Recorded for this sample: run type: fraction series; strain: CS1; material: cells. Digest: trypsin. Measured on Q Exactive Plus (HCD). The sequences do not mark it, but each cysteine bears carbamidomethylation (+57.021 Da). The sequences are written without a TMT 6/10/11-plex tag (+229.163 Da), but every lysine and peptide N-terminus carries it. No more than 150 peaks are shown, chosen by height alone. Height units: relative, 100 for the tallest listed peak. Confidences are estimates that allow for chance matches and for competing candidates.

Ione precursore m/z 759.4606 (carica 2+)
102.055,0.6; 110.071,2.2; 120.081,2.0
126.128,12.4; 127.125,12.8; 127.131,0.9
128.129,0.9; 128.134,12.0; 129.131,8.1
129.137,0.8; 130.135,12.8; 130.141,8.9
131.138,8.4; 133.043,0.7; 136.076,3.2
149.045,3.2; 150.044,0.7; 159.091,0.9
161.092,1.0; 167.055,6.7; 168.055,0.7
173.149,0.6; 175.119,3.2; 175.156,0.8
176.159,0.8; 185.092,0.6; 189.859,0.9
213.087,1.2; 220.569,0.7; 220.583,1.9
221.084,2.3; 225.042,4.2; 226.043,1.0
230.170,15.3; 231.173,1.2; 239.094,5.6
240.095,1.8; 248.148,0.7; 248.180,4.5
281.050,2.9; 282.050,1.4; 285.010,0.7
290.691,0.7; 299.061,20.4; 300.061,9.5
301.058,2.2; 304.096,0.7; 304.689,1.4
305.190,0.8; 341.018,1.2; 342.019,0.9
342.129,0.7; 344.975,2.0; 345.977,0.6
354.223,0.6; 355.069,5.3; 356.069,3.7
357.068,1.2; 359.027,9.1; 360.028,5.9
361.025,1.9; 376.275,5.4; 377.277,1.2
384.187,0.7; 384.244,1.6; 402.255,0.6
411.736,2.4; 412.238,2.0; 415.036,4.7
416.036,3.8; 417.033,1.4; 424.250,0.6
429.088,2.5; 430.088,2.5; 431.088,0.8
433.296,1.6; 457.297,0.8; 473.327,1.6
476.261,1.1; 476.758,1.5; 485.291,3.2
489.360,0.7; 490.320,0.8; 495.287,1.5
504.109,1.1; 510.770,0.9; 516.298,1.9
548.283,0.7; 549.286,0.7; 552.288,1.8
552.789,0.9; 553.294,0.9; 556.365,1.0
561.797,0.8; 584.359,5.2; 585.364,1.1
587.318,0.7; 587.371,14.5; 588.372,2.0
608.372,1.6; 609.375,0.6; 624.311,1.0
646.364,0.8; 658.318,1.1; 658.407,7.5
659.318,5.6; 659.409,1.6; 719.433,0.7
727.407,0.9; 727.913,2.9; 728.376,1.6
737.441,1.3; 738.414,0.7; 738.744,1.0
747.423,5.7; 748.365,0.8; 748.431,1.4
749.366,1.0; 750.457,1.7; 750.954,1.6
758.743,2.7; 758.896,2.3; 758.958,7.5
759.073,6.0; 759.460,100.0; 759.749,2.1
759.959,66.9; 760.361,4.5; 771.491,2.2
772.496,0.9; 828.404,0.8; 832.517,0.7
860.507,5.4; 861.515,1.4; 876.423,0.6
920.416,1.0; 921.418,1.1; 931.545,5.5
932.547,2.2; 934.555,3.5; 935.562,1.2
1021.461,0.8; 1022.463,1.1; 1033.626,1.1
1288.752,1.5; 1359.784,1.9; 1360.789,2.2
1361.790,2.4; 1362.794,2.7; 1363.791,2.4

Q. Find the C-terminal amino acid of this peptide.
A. K, lysine.

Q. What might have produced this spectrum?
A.
1) PGTVYIAPGGK (confidence 99%)

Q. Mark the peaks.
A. reporter (126.13); reporter (127.13); reporter (127.13); reporter (128.13); reporter (128.13); reporter (129.13); reporter (129.14); reporter (130.14); reporter (130.14); reporter (131.14); immonium Y (136.08); whole tag (230.17); whole tag isotope (231.17); y1 (376.28); y1 isotope (377.28); b2 (384.24); y2 (433.30); a3 (457.30); b3 (485.29); y3 (490.32); a4 (556.37); b4 (584.36); b4 isotope (585.36); y4 (587.37); y4 isotope (588.37); y5 (658.41); y5 isotope (659.41); b5 (747.42); b5 isotope (748.43); p-H2O 2+ (750.46); p-H2O 2+ isotope (750.95); p 2+ (759.46); p 2+ isotope (759.96); y6 (771.49); y6 isotope (772.50); a6 (832.52); b6 (860.51); b6 isotope (861.52); b7 (931.55); b7 isotope (932.55); y7 (934.56); y7 isotope (935.56); y8 (1033.63)

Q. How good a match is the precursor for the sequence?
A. The deviation from the calculated m/z of 759.4582 is +3.1 ppm.

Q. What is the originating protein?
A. Protein-glutamate methylesterase/protein-glutamine glutaminase (cheB, A0A6P1ZIT9), residues 237 to 247.